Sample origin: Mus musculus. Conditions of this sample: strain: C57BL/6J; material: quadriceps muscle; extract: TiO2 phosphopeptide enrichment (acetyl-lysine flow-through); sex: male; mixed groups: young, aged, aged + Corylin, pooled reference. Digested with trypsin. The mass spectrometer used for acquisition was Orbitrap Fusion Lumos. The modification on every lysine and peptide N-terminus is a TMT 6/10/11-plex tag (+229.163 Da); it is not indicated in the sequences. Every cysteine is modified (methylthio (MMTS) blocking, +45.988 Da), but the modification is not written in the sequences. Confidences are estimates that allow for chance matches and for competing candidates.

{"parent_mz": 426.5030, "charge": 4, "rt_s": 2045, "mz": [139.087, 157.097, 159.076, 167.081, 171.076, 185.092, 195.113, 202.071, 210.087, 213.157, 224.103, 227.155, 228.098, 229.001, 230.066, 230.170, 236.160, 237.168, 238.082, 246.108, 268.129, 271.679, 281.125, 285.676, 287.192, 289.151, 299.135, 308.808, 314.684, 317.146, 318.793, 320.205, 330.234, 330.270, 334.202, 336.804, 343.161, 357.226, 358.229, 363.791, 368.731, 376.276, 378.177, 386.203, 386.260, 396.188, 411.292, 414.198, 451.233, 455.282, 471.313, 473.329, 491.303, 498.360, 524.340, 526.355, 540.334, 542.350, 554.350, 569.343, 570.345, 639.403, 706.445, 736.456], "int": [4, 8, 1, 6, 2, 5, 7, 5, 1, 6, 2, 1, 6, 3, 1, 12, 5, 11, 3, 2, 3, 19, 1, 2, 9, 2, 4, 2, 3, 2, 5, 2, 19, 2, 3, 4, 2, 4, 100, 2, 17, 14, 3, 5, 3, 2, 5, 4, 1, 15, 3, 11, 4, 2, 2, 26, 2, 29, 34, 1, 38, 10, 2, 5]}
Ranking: {"GAPVPSTGAPPS[Dehydrated]PK": "90%"}
Modifications: dehydration on S12; Formula: C72[13C]8H129N17[15N]2O21; Error: +0.6 ppm; Bond coverage: 9 of 13; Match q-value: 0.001; Protein: Nascent polypeptide-associated complex subunit alpha, muscle-specific form (Naca, P70670); Measured neutral mass: 1701.983 Da; Stretches of unproven order: P5-A9
Peaks accounted for: 358.23 = b(2), 554.35 = b(4), 542.35 = y(3), 526.36 = a(4), 330.23 = a(2), 271.68 = y(3)²⁺, 368.73 = y(5)²⁺, 455.28 = b(3), 376.28 = y(1), 230.17 = whole tag, 473.33 = y(2), 237.17 = y(2)²⁺, 639.40 = y(4), 287.19 = b(1), 157.10 = int PS-CO, 195.11 = int PP, 167.08 = int PS[Dehydrated], 228.10 = int STG-H2O, 736.46 = y(5), 185.09 = int PS, 414.20 = int PSTGA, 139.09 = int PS[Dehydrated]-CO, 343.16 = int PSTG, 246.11 = int STG, 524.34 = y(3)-H2O, 317.15 = int STGA, 320.21 = y(4)²⁺, 159.08 = int TG